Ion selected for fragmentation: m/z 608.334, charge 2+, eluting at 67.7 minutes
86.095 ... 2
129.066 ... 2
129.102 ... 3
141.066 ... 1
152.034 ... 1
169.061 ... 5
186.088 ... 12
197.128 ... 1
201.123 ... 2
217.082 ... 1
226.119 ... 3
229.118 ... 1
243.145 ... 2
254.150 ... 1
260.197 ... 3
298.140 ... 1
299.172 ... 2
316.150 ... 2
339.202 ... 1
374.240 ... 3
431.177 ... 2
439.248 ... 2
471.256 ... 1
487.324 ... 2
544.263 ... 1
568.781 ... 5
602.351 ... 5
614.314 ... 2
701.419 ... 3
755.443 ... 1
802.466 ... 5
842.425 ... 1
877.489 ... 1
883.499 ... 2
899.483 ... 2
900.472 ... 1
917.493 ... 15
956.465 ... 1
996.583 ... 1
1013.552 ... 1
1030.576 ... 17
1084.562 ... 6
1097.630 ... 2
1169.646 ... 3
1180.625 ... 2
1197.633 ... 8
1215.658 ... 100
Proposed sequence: GQLDTVDLNKL - 99%
PTMs: none
Bonds covered: 9 of 10
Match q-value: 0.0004
Species: Homo sapiens
Precursor neutral mass: 1214.653 Da
Order not shown by the fragments: G1-Q2
Explained peaks: y2 = 260.197, y3 = 374.240, y4 = 487.324, y5 = 602.351, y6 = 701.419, y7 = 802.466, y8 = 917.493, y9 = 1030.576, b2 = 186.088, b3 = 299.172, b6 = 614.314, b8 = 842.425, b9 = 956.465, b10 = 1084.562, y8-H2O = 899.483, y8-NH3 = 900.472, y9-NH3 = 1013.552, b2-NH3 = 169.061, prec = 1215.658, internal-DTV-H2O = 298.140, internal-DTV = 316.150, internal-DTVD = 431.177, internal-DLNK = 471.256, imm(L/I) = 86.095

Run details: Sample species: Homo sapiens. The peptides were not produced by a protease digestion step. Spectra were acquired on Orbitrap Fusion.